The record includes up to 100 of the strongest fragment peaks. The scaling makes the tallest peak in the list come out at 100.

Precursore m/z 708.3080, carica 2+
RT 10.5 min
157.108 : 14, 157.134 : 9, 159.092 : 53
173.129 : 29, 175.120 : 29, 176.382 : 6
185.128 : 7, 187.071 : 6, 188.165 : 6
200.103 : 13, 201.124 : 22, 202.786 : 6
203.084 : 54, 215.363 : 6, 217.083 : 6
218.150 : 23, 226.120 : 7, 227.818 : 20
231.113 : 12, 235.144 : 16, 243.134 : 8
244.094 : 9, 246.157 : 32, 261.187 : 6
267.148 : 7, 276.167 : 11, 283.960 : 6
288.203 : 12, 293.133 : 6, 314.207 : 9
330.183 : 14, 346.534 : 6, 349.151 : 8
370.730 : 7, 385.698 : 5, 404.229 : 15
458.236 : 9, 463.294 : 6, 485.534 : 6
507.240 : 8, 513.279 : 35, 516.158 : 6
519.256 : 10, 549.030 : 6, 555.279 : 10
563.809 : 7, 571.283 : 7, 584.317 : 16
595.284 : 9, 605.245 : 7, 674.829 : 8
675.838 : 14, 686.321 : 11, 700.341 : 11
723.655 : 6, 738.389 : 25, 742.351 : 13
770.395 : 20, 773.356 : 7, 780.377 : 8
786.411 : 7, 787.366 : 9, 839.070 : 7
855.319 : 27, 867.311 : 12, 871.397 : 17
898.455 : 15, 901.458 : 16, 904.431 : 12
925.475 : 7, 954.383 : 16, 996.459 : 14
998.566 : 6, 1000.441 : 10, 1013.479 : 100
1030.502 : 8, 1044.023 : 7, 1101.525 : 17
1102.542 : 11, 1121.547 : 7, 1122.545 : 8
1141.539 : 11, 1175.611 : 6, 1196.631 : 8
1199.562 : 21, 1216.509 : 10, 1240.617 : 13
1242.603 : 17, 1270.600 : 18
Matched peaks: y1 +R at 175.120; y2 +A at 246.157; y5 +FSD at 595.284; y6 +F at 742.351; y7 +E at 871.397; y8 +E at 1000.441; y10 +DT at 1216.509; b3 +AGA at 200.103; y1-H2O at 157.108
Candidate: AGADTEEFFSDAR
Confidence: strong, 90%
Elemental formula: C60H86N16O24
Monoisotopic mass: 1414.6001 Da
Precursor mass error: +1.0 ppm
Share of listed intensity explained: 12%
Bond coverage: 7 of 12
Observed mass: 1414.601 Da

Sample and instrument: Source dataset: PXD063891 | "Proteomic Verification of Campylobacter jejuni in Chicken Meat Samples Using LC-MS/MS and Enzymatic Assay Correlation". Sample conditions: material: bacterial colonies isolated from retail chicken meat; medium: selective agar, microaerobic, 37 °C; extract: whole-cell lysate, in-gel trypsin digest. Peptides were generated by digestion with trypsin. Acquisition was done on Orbitrap Exploris 240.